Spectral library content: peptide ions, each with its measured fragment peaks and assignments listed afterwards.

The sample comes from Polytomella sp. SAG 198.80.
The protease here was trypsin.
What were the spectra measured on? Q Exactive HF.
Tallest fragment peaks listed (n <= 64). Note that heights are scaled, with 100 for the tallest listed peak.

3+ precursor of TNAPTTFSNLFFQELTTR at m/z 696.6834
120.081 11 imm. F
136.076 2
143.117 2
147.113 2
159.092 2
171.113 1
175.118 3 y1
181.096 1
183.150 2
200.140 1 int. NL-28
211.144 1
216.097 5 b2
223.108 2
228.134 2 int. NL
233.129 1
240.138 1
242.112 1
249.127 1
258.623 1
276.150 7
287.135 4 b3
300.154 2 int. PTT
332.159 2
375.199 3 int. NLF
377.216 3 y3
405.172 3
446.674 4
447.185 6
482.146 4
490.295 12 y4
574.336 4
619.336 23 y5
648.293 6 int. PTTFSN
689.356 11
721.491 7
730.378 8 y6-17
747.402 53 y6
802.419 11 y13^2
894.466 100 y7
1023.535 12 y8-18
1041.529 84 y8
Conf.: secure, 99%

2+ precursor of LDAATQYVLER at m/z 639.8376
120.081 6
129.102 11
136.076 10 imm. Y
147.113 6
175.119 10 y1
185.165 16
210.025 7
212.103 5
213.160 14
228.098 5
229.118 5 b2
235.145 5
244.165 11
268.165 9
278.153 7
295.145 8
300.156 5 b3
302.099 6
312.166 6
339.701 4
349.190 7
414.270 100
415.183 8
459.266 5
464.217 11 int. ATQY
486.218 4
503.293 9
510.264 12
516.310 6 y4
550.306 5
579.241 29
607.313 5
609.328 7
616.381 32
624.306 4
653.361 13
665.323 8
671.340 18
679.377 16 y5
692.328 43
706.381 19
723.372 15
731.408 62
740.332 5
745.333 6
760.413 7
763.364 77 b7
776.364 9
789.389 13
793.386 9
803.391 42
807.431 12 y6
821.410 41
836.456 12
844.491 36
855.469 13
862.432 23 b8
908.486 45 y7
931.514 79
949.466 52
979.514 23 y8
1032.551 17 y9-18
1050.542 26 y9
1089.588 94
Conf.: secure, 99%

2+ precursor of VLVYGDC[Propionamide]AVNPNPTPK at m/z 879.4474
129.102 2 y1-18
136.076 2 imm. Y
185.165 6 a2
212.103 2 int. NP
213.160 17 b2
235.144 2 int. VY-28
244.166 5 y2
263.140 2 int. VY
312.229 6 b3
313.114 2
320.159 1 int. VYG
336.119 2 int. YGD
345.159 1 int. C[Propionamide]AV
355.216 3
364.166 1
373.229 1
393.177 1
410.203 4 int. PNPT
424.257 5 y4-18
428.286 4
435.190 1 int. VYGD
442.266 8 y4
501.285 2
506.230 1
517.206 2
520.789 2
524.246 2
526.298 3
539.283 1 y5-17
543.325 20
550.267 1
556.311 4 y5
581.203 4
584.322 1
602.331 2
636.340 6 y6-17
653.362 50 y6
672.364 3
680.264 4
699.352 2
716.370 5
749.389 5 y7-18
759.397 12
767.405 40 y7
830.436 16
866.473 24 y8
869.964 4
937.508 23 y9
943.519 5
1022.552 5
1040.575 100
1111.554 24 y10
1154.616 33
1226.573 17 y11
1255.662 39
1265.586 9 y12-18
1283.602 77 y12
1326.688 16
1383.726 69
1446.664 59 y13
1496.812 32
1545.730 11 y14
1627.839 19
Conf.: probable, 90%